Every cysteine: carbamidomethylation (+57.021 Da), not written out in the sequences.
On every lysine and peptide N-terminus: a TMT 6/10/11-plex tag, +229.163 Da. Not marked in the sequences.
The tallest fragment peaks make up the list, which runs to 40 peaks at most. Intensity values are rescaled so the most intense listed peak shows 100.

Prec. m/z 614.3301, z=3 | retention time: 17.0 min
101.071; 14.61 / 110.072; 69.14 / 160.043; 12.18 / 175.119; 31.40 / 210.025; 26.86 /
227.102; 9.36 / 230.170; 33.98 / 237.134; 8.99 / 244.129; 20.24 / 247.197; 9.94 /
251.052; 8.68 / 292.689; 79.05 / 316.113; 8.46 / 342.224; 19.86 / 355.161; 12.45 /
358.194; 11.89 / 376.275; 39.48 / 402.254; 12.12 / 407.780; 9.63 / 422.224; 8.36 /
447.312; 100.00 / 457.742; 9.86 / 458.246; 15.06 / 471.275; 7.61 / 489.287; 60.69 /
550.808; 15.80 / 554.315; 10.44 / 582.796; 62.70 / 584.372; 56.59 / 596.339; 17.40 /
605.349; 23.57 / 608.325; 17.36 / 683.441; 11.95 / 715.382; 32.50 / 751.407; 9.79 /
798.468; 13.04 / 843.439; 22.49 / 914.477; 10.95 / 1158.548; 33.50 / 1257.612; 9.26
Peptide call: TASPEQAQ(deam)DVHAK (99%)
Matched intensity: 69%
Ions assigned: 101.071 imm Q, 110.072 imm H, 227.102 int. PE, 230.170 whole tag, 237.134 int. VH, 292.689 y3++, 316.113 int. AQ(deam)D, 342.224 y4++, 355.161 int. PEQ, 376.275 y1, 402.254 b2, 447.312 y2, 471.275 b3-H2O, 489.287 b3, 584.372 y3, 608.325 p-H2O+++, 683.441 y4, 715.382 b5, 798.468 y5, 843.439 b6, 914.477 b7, 1158.548 b9, 1257.612 b10

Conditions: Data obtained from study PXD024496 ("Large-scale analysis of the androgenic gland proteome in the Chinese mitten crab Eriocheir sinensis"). Taxonomy: Eriocheir sinensis. Sample conditions: material: androgenic gland. Proteins were proteolysed with trypsin. The spectra come from Q Exactive HF, and fragmentation was by HCD.